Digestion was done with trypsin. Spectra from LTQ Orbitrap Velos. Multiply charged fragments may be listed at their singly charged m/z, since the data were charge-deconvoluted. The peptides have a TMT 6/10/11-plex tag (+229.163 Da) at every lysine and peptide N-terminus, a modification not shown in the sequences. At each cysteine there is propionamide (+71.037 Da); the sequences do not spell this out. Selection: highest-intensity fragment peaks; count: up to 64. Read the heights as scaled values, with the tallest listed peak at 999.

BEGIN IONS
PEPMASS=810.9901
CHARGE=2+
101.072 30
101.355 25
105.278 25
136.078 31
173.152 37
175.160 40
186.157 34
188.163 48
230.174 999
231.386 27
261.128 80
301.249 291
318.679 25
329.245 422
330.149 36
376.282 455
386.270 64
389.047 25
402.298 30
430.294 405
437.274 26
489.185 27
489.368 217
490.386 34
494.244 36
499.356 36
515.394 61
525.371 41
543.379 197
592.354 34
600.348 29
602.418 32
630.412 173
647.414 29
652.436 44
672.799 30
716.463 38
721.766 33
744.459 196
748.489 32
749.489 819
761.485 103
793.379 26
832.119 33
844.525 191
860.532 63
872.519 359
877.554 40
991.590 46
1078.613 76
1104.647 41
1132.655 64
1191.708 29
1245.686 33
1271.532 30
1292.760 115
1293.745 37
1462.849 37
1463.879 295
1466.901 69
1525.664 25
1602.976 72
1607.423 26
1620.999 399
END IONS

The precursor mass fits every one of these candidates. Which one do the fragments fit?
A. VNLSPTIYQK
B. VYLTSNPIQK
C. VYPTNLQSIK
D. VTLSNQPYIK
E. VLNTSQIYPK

VTLSNQPYIK (D). Matched b and y ions by option: 4 for A, 4 for B, 5 for C, 12 for D and 7 for E.

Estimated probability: 99%
Matched peaks:
376.282 y1+
489.368 y2+
652.436 y3+
749.489 y4+
877.554 y5+
991.590 y6+
1191.708 y8+
1292.760 y9+
329.245 b1+
430.294 b2+
543.379 b3+
630.412 b4+
744.459 b5+
872.519 b6+
525.371 b3-H2O+
301.249 a1+
402.298 a2+
602.418 a4+
716.463 a5+
844.525 a6+
1620.999 parent+
261.128 int(PY)
101.072 imm(Q)
136.078 imm(Y)
230.174 tag ion